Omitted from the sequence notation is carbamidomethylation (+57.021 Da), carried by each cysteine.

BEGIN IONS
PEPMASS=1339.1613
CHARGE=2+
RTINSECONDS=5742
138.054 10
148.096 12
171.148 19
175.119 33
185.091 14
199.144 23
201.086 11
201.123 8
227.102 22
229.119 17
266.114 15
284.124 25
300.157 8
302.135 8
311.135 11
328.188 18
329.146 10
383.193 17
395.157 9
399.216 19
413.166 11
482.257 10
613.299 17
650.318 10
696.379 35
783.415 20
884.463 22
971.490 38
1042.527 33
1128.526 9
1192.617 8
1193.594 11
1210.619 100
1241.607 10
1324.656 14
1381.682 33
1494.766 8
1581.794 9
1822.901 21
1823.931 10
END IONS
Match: VVEATEPEPSGSIGNPAASTSPSLSHR
Estimated confidence: very high, 99%
Alternatives: none
Mods: none; Molecular formula: C112H181N33O43; Theoretical neutral mass: 2676.2991 Da; Mass error: +3.3 ppm; Bonds covered: 14 of 26; Protein: Microtubule-associated protein 1B (Map1b, P14873); Species: Mus musculus; Observed mass: 2676.308 Da; Termini: one end was not made by the enzyme; Residues the ladder does not order: A4-E8, P9-G11, P16-A17, P22-H26
Fragment matches:
- 1210.619: y12
- 971.490: y9
- 696.379: y6
- 1042.527: y10
- 175.119: y1
- 1381.682: y14
- 284.124: EAT-H2O internal
- 199.144: b2
- 884.463: y8
- 227.102: EP internal
- 1822.901: y19
- 783.415: y7
- 171.148: a2
- 328.188: b3
- 229.119: VE internal
- 1324.656: y13
- 185.091: PS internal
- 1193.594: y12-NH3
- 201.086: EA internal
- 329.146: PSGS internal
- 482.257: b5-H2O
- 1581.794: y16
- 302.135: EAT internal
- 1192.617: y12-H2O
- 300.157: VEA internal
- 1494.766: y15
- 201.123: SI internal

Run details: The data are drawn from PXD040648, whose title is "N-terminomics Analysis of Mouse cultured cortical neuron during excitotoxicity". Sample origin: Mus musculus. Conditions of this sample: strain: C57BL/6; material: primary cortical neurons (embryonic, 7 days in vitro); medium: neurobasal medium with B27; extract: N-terminal peptide enrichment (TAILS); fraction: fraction 1. The digest was prepared with trypsin. The mass spectrometer used was LTQ Orbitrap, with HCD as the fragmentation method.